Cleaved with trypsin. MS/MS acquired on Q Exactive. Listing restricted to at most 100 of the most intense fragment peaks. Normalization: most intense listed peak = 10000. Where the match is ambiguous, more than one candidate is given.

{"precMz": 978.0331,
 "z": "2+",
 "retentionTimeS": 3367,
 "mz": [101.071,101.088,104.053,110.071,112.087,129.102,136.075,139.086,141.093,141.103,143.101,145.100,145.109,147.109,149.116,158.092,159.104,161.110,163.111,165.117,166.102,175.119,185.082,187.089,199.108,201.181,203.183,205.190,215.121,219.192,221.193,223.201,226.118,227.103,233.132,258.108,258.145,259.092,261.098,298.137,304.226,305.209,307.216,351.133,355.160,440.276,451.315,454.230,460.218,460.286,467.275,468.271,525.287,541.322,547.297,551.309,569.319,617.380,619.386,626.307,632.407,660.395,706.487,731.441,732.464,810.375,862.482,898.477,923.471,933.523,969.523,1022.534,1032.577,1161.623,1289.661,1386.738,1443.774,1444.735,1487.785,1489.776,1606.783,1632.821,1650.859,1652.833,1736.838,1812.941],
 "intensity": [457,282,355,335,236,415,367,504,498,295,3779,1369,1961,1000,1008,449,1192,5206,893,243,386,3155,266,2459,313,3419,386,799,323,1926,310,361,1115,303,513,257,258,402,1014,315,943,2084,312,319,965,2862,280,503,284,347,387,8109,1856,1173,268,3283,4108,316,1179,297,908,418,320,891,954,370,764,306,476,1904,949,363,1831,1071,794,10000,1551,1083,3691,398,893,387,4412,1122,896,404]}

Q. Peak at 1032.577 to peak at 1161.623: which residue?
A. The residue mass of glutamate (E) is 129.043, which matches the gap of 129.046.

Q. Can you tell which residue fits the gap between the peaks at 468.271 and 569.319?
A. Taking the difference yields 101.048, in agreement with threonine (T), residue mass 101.048.

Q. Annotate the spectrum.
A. 101.071 [immonium Q]; 104.053 [immonium M]; 112.087 [immonium R-NH3]; 136.075 [immonium Y]; 158.092 [y(1)-NH3]; 175.119 [y(1)]; 199.108 [internal TP]; 226.118 [internal PQ]; 258.108 [internal QE]; 305.209 [whole tag]; 355.160 [internal PQE]; 440.276 [a(1)]; 454.230 [internal PQEV]; 460.286 [y(4)]; 468.271 [b(1)]; 541.322 [a(2)]; 551.309 [b(2)-H2O]; 569.319 [b(2)]; 660.395 [y(6)]; 731.441 [y(7)]; 862.482 [y(8)]; 923.471 [b(5)]; 933.523 [y(9)]; 969.523 [p-NH3++]; 1022.534 [b(6)]; 1032.577 [y(10)]; 1161.623 [y(11)]; 1386.738 [y(13)]; 1487.785 [y(14)]; 1650.859 [b(13)-NH3]

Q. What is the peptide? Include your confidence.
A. (itraq8)-YTPQEVAMATVTALR - confident, 99%

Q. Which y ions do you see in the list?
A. y1, y4, y6, y7, y8, y9, y10, y11, y13 and y14.

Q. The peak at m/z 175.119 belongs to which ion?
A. The ion y(1) gives the peak at m/z 175.119; it corresponds to the last residue (R), charge 1+.

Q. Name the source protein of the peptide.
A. Fructose-bisphosphate aldolase (A0A161BXA8), residues 244 to 258.